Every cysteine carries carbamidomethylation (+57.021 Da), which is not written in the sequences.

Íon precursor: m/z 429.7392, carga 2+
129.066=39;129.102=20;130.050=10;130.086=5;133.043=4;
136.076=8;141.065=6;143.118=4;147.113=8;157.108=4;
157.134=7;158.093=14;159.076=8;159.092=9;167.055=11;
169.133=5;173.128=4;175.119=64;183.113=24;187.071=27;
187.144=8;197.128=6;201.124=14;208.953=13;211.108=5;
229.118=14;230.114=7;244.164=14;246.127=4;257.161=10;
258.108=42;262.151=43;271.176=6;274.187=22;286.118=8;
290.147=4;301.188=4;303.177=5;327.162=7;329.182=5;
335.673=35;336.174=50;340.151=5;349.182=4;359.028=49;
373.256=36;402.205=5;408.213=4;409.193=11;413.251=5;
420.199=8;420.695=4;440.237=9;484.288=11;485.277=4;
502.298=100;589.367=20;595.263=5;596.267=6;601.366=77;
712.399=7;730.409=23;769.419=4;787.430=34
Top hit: AGQ(deam)VEVVR, 0.99
Chemical formula: C36H63N11O13 | Calculated monoisotopic mass: 857.4607 Da | Matched intensity: 54% | Organism: Homo sapiens | Precursor neutral mass: 857.464 Da
Fragment annotation:
mz,ion
129.066,b2
157.108,y1-H2O
158.093,y1-NH3
159.076,int(GQ(deam)-CO)
175.119,y1
187.071,int(GQ(deam))
201.124,int(Q(deam)V-CO)
229.118,int(Q(deam)V)
230.114,a3
257.161,y2-NH3
258.108,b3
274.187,y2
301.188,y5(2+)
340.151,b4-NH3
373.256,y3
484.288,y4-H2O
502.298,y4
601.366,y5
712.399,y6-H2O
730.409,y6
769.419,y7-H2O
787.430,y7

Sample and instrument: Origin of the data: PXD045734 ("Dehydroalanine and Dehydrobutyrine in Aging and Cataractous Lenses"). The analysed material came from Homo sapiens. Proteolysis was carried out with trypsin. Note that the data were acquired on Q Exactive with HCD fragmentation.